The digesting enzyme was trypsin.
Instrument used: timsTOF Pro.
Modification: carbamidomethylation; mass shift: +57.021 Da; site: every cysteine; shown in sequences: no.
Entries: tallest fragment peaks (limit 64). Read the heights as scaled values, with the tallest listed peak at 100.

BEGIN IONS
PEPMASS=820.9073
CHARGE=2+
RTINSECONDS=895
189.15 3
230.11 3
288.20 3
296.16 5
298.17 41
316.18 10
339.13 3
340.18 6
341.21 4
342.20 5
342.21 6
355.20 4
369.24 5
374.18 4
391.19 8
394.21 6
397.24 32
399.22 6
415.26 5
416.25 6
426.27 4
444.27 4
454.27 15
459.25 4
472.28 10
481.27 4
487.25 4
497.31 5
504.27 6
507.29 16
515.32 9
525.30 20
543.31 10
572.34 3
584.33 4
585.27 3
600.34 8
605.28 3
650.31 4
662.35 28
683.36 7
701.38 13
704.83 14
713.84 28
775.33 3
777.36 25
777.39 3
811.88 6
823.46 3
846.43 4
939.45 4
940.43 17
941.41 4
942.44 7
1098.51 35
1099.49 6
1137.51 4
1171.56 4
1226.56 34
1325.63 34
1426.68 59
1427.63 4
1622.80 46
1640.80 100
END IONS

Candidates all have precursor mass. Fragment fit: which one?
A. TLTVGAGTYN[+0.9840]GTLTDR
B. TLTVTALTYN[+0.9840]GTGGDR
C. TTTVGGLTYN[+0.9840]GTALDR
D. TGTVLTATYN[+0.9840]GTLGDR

Answer: A
Matched fragment ions of the b and y series: 17 for A, 6 for B, 0 for C and 2 for D.

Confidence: 99%
Assigned peaks: AGT internal (230.11), a3+ (288.20), b3-H2O+ (298.17), b3+ (316.18), y3+ (391.19), b4-H2O+ (397.24), b4+ (415.26), b5-H2O+ (454.27), b5+ (472.28), y4-NH3+ (487.25), y4+ (504.27), a6+ (515.32), b6-H2O+ (525.30), b6+ (543.31), a7+ (572.34), y11++ (585.27), b7+ (600.34), y12-NH3++ (605.28), y6+ (662.35), b8-H2O+ (683.36), b8+ (701.38), y14-H2O++ (704.83), y14++ (713.84), y7+ (777.36), b9-H2O+ (846.43), y8+ (940.43), y10+ (1098.51), y12+ (1226.56), y13+ (1325.63), y14+ (1426.68), parent+ (1640.80)